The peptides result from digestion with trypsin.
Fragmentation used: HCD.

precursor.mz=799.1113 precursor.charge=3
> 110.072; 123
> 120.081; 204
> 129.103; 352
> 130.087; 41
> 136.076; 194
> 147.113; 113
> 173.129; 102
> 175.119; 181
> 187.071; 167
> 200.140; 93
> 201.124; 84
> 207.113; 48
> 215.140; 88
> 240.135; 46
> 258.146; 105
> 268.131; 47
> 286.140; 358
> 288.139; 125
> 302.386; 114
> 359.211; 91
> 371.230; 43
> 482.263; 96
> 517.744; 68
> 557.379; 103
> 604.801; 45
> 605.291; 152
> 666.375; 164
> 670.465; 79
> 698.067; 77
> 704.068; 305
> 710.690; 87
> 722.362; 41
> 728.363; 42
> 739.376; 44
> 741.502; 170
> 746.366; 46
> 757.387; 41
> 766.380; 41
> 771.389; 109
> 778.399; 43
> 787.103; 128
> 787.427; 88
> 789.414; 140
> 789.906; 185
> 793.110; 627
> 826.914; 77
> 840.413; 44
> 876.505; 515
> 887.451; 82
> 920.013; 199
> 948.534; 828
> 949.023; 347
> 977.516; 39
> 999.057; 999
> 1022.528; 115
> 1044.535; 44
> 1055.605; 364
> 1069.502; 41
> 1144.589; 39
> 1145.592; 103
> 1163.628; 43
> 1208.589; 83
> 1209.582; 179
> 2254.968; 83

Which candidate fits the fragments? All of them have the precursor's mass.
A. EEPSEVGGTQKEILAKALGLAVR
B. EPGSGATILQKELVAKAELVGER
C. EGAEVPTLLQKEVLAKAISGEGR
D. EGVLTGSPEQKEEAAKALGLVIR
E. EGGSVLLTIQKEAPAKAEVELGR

Answer: D
How many b and y ions does each candidate match? 1 for A, 1 for B, 2 for C, 12 for D and 2 for E.

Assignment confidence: 0.99
Fragment annotation: 175.119 y1, 187.071 b2, 200.140 internal AK, 215.140 internal LT, 258.146 a3, 268.131 b3-H2O, 286.140 b3, 371.230 internal GVLT, 482.263 b5-H2O, 557.379 y5, 670.465 y6, 704.068 y20+++, 728.363 b14++, 741.502 y7, 793.110 prec-H2O+++, 876.505 y16++, 920.013 y17++, 948.534 y18++, 999.057 y19++, 1055.605 y20++